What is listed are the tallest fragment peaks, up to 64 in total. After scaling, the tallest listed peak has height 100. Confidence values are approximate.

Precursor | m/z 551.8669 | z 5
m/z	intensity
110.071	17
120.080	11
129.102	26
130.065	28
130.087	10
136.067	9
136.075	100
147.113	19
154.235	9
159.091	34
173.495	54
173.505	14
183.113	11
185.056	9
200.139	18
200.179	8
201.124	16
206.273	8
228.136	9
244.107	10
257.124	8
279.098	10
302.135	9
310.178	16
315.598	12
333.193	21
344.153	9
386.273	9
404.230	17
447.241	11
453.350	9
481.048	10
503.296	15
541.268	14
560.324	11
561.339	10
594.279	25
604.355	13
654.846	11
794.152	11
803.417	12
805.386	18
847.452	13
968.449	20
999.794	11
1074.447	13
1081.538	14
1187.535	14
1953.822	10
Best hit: LDDIHPFYADLM[+15.9949]NILYDKDHYK 90%
Molecular formula: C127H183N29O38S | Monoisotopic mass: 2754.3000 Da | Precursor error: -0.7 ppm | Protein: GTP-binding protein 4 (GTPBP4, Q9BZE4) | Protein positions: 72-93
Peak assignments: imm H 110.071, imm F 120.080, y_1-H2O 129.102, y_1-NH3 130.087, imm Y 136.075, y_1 147.113, a_2 201.124, y_2 310.178, y_3 447.241, y_8²⁺ 541.268, b_5 594.279, y_10²⁺ 654.846, y_6 805.386, y_7 968.449, y_8 1081.538, b_10 1187.535

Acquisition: This sample is of Homo sapiens origin. Sample details: material: immortalized podocytes, streptavidin pulldown. The enzyme used for digestion was trypsin. Tandem mass spectra were obtained on Orbitrap Fusion.